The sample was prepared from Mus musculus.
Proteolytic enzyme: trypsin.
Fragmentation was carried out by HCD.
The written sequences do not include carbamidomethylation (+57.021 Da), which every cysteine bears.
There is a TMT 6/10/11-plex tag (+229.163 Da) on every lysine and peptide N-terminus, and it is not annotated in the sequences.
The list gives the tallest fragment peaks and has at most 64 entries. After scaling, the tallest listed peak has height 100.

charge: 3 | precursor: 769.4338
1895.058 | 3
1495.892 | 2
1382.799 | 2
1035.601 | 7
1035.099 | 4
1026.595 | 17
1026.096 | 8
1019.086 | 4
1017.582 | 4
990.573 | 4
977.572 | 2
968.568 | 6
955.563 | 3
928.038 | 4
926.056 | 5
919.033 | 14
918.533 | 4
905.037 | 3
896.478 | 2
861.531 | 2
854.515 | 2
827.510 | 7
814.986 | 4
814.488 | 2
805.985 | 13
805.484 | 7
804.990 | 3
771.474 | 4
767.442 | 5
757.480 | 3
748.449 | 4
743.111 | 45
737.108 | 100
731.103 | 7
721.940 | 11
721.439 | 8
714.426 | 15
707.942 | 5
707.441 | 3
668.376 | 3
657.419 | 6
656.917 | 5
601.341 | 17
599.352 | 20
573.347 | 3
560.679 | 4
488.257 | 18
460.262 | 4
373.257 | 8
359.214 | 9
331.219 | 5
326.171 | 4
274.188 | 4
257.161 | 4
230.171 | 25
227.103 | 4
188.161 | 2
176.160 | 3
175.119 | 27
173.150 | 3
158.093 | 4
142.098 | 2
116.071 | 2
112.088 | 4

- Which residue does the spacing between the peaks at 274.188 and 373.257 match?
  Measured gap 99.069 versus residue mass 99.068: a match to valine (V).

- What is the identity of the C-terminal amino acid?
  R, arginine.

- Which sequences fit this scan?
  {"EEIIIQKEVS(ph)PEVVR": "99%"}

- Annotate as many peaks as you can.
  y(1) = 175.119 | y(2) = 274.188 | y(3) = 373.257 | y(5) = 599.352 | b(1) = 359.214 | b(2) = 488.257 | b(3) = 601.341 | b(4) = 714.426 | b(5) = 827.510 | b(6) = 955.563 | b(7)^2 = 656.917 | b(8)^2 = 721.439 | y(1)-17 = 158.093 | y(2)-17 = 257.161 | y(6)-98 = 668.376 | y(7)-98 = 767.442 | y(8)-98 = 896.478 | b(10)-98^2 = 805.484 | b(12)-98^2 = 918.533 | a(1) = 331.219 | a(2) = 460.262 | a(3) = 573.347 | int(PEV) = 326.171 | immonium R-17 = 112.088 | intact tag = 230.171 | b(7)^2+i = 657.419 | b(8)^2+i = 721.940 | b(10)-98^2+i = 805.985

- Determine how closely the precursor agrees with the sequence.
  With a calculated m/z of 769.4306, the error comes to +4.1 ppm.

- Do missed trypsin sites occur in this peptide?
  Total missed: 1 (after K7).